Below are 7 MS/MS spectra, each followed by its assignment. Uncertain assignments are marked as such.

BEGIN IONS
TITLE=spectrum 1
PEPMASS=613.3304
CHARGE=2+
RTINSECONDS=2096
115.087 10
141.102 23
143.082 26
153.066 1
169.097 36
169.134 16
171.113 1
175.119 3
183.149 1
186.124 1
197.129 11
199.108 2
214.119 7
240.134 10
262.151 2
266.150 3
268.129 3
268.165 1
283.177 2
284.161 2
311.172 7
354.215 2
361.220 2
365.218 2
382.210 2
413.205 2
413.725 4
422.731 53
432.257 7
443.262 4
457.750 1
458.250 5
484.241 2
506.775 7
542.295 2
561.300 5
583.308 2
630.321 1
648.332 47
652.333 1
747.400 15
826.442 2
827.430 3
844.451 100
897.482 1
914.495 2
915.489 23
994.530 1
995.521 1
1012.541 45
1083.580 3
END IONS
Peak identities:
| m/z | ion |
|---|---|
| 141.102 | a2 |
| 169.097 | b2 |
| 175.119 | y1 |
| 262.151 | y2 |
| 484.241 | internal PKEE |
| 561.300 | b6-NH3 |
| 630.321 | y5-H2O |
| 648.332 | y5 |
Peptide: APQAIPKEESR (tentative)
Measured neutral mass: 1224.646 Da

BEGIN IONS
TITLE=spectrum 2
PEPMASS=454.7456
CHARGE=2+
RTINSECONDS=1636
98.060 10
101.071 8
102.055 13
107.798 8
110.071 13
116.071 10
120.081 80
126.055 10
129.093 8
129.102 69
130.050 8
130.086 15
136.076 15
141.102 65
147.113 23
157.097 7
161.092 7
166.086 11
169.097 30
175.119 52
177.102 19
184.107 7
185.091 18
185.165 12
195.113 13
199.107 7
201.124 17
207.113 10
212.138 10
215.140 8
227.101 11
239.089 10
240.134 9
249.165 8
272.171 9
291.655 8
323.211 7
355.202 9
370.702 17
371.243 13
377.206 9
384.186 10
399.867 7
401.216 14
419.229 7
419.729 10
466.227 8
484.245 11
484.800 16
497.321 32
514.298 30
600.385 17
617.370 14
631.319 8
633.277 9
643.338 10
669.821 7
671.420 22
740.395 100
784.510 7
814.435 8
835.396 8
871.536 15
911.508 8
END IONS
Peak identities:
| m/z | ion |
|---|---|
| 102.055 | imm E |
| 141.102 | a2 |
| 169.097 | b2 |
| 175.119 | y1 |
| 370.702 | y6²⁺ |
| 384.186 | y3-NH3 |
| 401.216 | y3 |
| 419.229 | y7²⁺ |
| 514.298 | y4 |
| 643.338 | y5 |
| 740.395 | y6 |
Peptide: APPELPER (firm)
Calculated mass: 907.4763 Da
Error: +0.3 ppm
Bond coverage: 6 of 7
Measured neutral mass: 907.477 Da

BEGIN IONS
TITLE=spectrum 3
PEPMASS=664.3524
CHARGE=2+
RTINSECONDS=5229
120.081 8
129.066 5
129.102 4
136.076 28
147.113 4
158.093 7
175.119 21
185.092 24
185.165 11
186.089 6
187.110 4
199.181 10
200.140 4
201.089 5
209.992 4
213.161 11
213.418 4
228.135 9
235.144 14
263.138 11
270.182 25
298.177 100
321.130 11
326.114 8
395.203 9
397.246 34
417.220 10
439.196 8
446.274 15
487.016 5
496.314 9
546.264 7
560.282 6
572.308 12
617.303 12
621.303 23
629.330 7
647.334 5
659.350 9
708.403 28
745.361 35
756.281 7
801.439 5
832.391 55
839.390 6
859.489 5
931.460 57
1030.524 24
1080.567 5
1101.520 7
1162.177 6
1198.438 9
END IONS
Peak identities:
| m/z | ion |
|---|---|
| 129.066 | internal GA |
| 158.093 | y1-NH3 |
| 175.119 | y1 |
| 185.092 | b2 |
| 185.165 | internal LV-CO |
| 186.089 | internal QG |
| 187.110 | internal VS |
| 201.089 | internal AE |
| 213.161 | internal LV |
| 270.182 | a3 |
| 298.177 | b3 |
| 397.246 | b4 |
| 417.220 | y4 |
| 496.314 | b5 |
| 546.264 | y5 |
| 572.308 | y12²⁺ |
| 617.303 | y6 |
| 745.361 | y8 |
| 832.391 | y9 |
| 931.460 | y10 |
| 1030.524 | y11 |
Peptide: [Acetyl]-AALVVSGAAEQGGR (firm)
Calculated mass: 1326.6892 Da
Error: +0.8 ppm
Bond coverage: 9 of 13
Protein match: 2-(3-amino-3-carboxypropyl)histidine synthase subunit 1 (DPH1, Q9BZG8)
Measured neutral mass: 1326.690 Da

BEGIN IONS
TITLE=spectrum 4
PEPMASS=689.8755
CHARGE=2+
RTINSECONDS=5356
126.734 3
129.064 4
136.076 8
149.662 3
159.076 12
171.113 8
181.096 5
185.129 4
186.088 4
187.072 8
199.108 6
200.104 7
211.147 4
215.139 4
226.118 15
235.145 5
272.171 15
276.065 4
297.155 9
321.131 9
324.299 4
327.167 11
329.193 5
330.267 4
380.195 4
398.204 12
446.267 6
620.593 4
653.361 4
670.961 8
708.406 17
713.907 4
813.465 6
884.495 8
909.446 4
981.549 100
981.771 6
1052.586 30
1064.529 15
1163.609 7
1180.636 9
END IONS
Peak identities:
| m/z | ion |
|---|---|
| 159.076 | internal AS |
| 171.113 | a2 |
| 181.096 | b2-H2O |
| 186.088 | internal AN |
| 199.108 | b2 |
| 200.104 | internal QA |
| 226.118 | internal PQ |
| 272.171 | y2 |
| 297.155 | internal PQA |
| 327.167 | b3 |
| 329.193 | y3 |
| 380.195 | b4-H2O |
| 398.204 | b4 |
| 813.465 | y8 |
| 884.495 | y9 |
| 981.549 | y10 |
| 1052.586 | y11 |
| 1163.609 | y12-NH3 |
| 1180.636 | y12 |
Peptide: TPQAPASANLVGPR (firm)
Calculated mass: 1377.7365 Da
Error: -0.0 ppm
Bond coverage: 7 of 13
Protein match: Serine/arginine repetitive matrix protein 2 (SRRM2, Q9UQ35)
Measured neutral mass: 1377.736 Da

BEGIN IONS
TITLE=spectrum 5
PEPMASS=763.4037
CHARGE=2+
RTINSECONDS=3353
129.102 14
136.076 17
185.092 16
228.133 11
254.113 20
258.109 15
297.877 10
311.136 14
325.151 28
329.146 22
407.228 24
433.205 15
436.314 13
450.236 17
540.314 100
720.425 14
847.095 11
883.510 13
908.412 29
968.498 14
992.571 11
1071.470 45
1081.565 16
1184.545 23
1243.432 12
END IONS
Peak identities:
| m/z | ion |
|---|---|
| 129.102 | y1-H2O |
| 258.109 | b2 |
| 311.136 | b3-H2O |
| 329.146 | b3 |
| 540.314 | y5 |
| 883.510 | y8 |
| 968.498 | b9-H2O |
| 1081.565 | y10-NH3 |
Peptide: QEAVQSPVFPPAQK (good)
Calculated mass: 1524.7936 Da
Error: -0.5 ppm
Bond coverage: 4 of 13
Protein match: B-cell linker protein (BLNK, Q8WV28)
Measured neutral mass: 1524.793 Da

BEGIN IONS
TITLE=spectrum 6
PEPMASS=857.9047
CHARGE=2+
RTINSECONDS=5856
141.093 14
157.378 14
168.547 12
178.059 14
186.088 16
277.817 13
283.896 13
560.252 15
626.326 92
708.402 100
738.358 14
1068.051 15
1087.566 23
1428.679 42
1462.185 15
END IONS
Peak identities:
| m/z | ion |
|---|---|
| 186.088 | b3 |
| 626.326 | y5 |
| 1087.566 | y9 |
| 1428.679 | y12 |
Peptide: GGATPEDFSNLPPEQR (good)
Calculated mass: 1713.7958 Da
Error: -0.6 ppm
Bond coverage: 4 of 15
Protein match: Isoform 2 of Formin-binding protein 1 (FNBP1, Q96RU3-2)
Measured neutral mass: 1713.795 Da

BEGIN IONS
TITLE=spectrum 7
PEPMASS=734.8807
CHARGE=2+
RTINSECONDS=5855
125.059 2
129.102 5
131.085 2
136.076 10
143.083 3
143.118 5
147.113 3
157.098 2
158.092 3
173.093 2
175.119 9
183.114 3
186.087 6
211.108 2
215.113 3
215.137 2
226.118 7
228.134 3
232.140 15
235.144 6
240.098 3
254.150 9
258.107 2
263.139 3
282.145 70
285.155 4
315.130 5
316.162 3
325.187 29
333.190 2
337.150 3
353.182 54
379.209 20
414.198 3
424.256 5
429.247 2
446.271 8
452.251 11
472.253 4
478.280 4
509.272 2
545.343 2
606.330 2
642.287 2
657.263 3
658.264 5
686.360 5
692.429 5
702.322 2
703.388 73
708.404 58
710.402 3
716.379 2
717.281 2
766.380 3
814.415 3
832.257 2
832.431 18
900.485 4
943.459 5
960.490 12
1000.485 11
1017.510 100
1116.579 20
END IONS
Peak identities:
| m/z | ion |
|---|---|
| 129.102 | internal VG-CO |
| 143.083 | internal AA |
| 157.098 | internal VG |
| 158.092 | y1-NH3 |
| 175.119 | y1 |
| 183.114 | a2 |
| 186.087 | internal GQ |
| 211.108 | b2 |
| 215.113 | y2-NH3 |
| 226.118 | internal PQ |
| 228.134 | internal QV |
| 232.140 | y2 |
| 240.098 | internal QE-H2O |
| 254.150 | a3 |
| 258.107 | internal QE |
| 282.145 | b3 |
| 285.155 | internal VGQ |
| 315.130 | internal GQE |
| 325.187 | a4 |
| 353.182 | b4 |
| 379.209 | y3 |
| 414.198 | internal VGQE |
| 424.256 | a5 |
| 452.251 | b5 |
| 472.253 | internal PQVF |
| 478.280 | y4 |
| 509.272 | b6 |
| 606.330 | y5 |
| 686.360 | y6-NH3 |
| 703.388 | y6 |
| 766.380 | b8 |
| 814.415 | y7-H2O |
| 832.431 | y7 |
| 943.459 | y8-NH3 |
| 960.490 | y8 |
| 1000.485 | y9-NH3 |
| 1017.510 | y9 |
| 1116.579 | y10 |
Peptide: [Gln->pyro-Glu]-QVAAVGQEPQVFGR (firm)
Calculated mass: 1467.7470 Da
Error: -0.1 ppm
Bond coverage: 12 of 13
Protein match: Antigen peptide transporter 1 (TAP1, Q03518)
Measured neutral mass: 1467.747 Da

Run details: The sample analysed here came from Homo sapiens. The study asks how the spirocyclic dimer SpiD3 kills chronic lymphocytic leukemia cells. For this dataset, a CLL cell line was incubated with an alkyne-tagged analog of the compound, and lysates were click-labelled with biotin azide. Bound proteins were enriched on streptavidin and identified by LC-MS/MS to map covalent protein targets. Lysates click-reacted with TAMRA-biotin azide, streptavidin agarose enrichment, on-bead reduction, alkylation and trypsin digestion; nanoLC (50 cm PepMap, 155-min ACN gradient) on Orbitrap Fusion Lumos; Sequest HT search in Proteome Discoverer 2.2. Experimental condition: strain: OSU-CLL; material: cells; treatment: alkyne-tagged analog 19; time: 2 h; extract: click-chemistry biotin azide streptavidin pull-down, tryptic digest. For digestion, trypsin was used. Instrument and fragmentation method: Orbitrap Fusion Lumos, HCD.